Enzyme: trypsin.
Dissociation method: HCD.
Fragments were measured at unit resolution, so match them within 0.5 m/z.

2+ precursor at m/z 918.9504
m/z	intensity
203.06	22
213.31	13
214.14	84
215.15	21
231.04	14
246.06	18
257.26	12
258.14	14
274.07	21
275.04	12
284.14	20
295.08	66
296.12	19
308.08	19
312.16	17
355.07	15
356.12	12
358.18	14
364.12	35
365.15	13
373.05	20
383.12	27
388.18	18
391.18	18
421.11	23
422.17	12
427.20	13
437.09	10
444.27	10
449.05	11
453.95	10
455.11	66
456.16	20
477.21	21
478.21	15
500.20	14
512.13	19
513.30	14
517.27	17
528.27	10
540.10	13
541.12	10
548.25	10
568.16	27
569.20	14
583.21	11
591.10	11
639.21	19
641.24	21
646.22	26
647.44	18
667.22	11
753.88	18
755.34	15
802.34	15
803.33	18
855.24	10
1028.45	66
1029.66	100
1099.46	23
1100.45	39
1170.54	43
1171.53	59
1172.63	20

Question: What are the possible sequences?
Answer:
  FM(ox)C(cam)LVAAPEGVEELQK: 0.99

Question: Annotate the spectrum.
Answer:
m/z 258.14: y2-NH3+
m/z 295.08: b2+
m/z 388.18: y3+
m/z 437.09: b3-H2O+
m/z 455.11: b3+
m/z 456.16: b3+ isotope
m/z 500.20: y4-NH3+
m/z 517.27: y4+
m/z 540.10: a4+
m/z 568.16: b4+
m/z 639.21: a5+
m/z 646.22: y5+
m/z 667.22: b5+
m/z 802.34: y7+
m/z 1028.45: y9+
m/z 1099.46: y10+
m/z 1170.54: y11+

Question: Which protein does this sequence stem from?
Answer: Uracil phosphoribosyltransferase (upp, P39149), residues 157 to 172.

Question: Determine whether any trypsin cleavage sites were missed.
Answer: It has none.

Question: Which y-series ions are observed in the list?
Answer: y3, y4, y5, y7, y9, y10 and y11.